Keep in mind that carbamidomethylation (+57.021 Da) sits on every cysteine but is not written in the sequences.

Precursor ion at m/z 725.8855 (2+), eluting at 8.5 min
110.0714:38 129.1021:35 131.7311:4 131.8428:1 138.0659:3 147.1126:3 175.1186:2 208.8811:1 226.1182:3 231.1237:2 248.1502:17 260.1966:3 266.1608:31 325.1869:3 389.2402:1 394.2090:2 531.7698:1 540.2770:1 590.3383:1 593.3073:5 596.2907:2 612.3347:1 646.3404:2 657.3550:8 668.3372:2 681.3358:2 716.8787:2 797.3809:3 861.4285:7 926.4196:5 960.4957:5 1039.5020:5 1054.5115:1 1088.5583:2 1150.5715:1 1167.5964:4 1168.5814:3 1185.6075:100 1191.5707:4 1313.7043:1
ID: HKPQVSQQEELK
Probability: 99%
Modified residues: none; Molecular formula: C62H103N19O21; Calculated monoisotopic mass: 1449.7576 Da; Bonds covered: 9 of 11; Protein: Ubiquinol-cytochrome c reductase complex assembly factor 6 (UQCC6, Q69YU5); Protein positions: 60-71; Organism: Homo sapiens; Measured neutral mass: 1449.756 Da
Marked peaks: 110.0714 = Imm-H; 129.1021 = y1-H2O; 147.1126 = y1; 226.1182 = int(PQ); 248.1502 = b2-H2O; 260.1966 = y2; 266.1608 = b2; 325.1869 = int(PQV); 389.2402 = y3; 394.2090 = b7-H2O 2+; 531.7698 = b9 2+; 540.2770 = int(PQVSQ); 590.3383 = b5; 593.3073 = y10 2+; 596.2907 = b10 2+; 646.3404 = y5; 657.3550 = y11 2+; 668.3372 = int(PQVSQQ); 716.8787 = precursor-H2O 2+; 861.4285 = y7; 960.4957 = y8; 1088.5583 = y9; 1167.5964 = y10-H2O; 1168.5814 = y10-NH3; 1185.6075 = y10; 1191.5707 = b10; 1313.7043 = y11

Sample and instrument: The sample is from Homo sapiens. The sample: material: right atrium biopsy; clinical group: mitral valve regurgitation; fraction: 10. The proteins had been digested by trypsin. Mass spectrometer Q Exactive, fragmentation HCD.